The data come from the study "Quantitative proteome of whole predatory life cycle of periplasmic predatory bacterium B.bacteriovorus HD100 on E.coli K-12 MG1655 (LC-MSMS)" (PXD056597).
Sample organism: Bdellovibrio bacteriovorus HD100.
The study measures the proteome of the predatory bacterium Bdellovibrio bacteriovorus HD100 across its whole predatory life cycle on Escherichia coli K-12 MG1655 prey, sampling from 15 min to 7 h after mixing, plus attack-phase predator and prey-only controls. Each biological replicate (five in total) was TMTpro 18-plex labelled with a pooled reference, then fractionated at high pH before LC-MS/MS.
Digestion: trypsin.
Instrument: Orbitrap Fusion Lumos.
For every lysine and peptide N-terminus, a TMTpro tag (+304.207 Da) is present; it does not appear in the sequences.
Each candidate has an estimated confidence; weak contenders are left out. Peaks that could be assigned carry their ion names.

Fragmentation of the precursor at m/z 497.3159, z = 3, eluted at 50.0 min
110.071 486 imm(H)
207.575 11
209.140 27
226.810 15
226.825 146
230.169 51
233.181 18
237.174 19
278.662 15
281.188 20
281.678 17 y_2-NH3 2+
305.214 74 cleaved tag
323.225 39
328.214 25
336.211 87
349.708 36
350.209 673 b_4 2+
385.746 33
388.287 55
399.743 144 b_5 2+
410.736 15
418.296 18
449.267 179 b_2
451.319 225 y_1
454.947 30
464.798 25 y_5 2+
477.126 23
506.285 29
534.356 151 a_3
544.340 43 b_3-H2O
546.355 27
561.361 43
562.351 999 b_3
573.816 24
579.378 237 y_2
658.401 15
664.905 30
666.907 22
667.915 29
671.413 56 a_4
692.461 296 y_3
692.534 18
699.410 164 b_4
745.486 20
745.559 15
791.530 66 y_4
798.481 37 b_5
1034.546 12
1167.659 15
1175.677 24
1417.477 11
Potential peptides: {"GSLHVIQK": "firm, 99%"}
Mods: only the fixed ones
Calculated mass: 1488.9273 Da
Precursor error: -1.0 ppm
Explained intensity: 79%
Bond coverage: 6 of 7
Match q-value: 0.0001
Organism: Bdellovibrio bacteriovorus